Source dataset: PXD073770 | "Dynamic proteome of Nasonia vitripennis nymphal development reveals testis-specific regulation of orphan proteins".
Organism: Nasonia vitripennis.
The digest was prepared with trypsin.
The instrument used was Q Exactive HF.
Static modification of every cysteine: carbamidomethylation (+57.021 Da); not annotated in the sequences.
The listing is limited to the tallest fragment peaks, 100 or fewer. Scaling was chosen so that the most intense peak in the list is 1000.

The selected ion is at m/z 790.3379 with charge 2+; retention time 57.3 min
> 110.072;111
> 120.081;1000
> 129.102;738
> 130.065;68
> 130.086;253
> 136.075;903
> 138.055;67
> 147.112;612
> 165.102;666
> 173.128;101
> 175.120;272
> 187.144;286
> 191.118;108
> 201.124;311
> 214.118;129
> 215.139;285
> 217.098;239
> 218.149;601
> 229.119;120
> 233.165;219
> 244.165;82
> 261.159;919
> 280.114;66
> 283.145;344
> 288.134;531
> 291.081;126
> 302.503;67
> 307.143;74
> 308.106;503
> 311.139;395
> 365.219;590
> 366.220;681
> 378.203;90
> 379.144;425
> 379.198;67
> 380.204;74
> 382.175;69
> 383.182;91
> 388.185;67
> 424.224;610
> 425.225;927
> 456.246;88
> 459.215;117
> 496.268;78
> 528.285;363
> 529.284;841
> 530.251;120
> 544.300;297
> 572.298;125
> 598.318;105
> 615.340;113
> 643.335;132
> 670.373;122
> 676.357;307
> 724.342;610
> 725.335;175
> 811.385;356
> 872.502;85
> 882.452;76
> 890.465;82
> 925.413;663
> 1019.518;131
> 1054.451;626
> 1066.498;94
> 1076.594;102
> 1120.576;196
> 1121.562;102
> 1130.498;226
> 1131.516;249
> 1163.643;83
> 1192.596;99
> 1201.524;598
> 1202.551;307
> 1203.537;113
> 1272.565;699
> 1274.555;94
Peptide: FCAFENSPAMYSR
Estimated probability: 99%
Modifications: only the fixed ones
Molecular formula: C69H98N18O21S2
Calculated monoisotopic mass: 1578.6595 Da
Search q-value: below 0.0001
Peak identities: 120.081 F immonium; 136.075 Y immonium; 175.120 y1+; 280.114 a2+; 308.106 b2+; 379.144 b3+; 724.342 y6+; 811.385 y7+; 925.413 y8+; 1054.451 y9+; 1201.524 y10+; 1272.565 y11+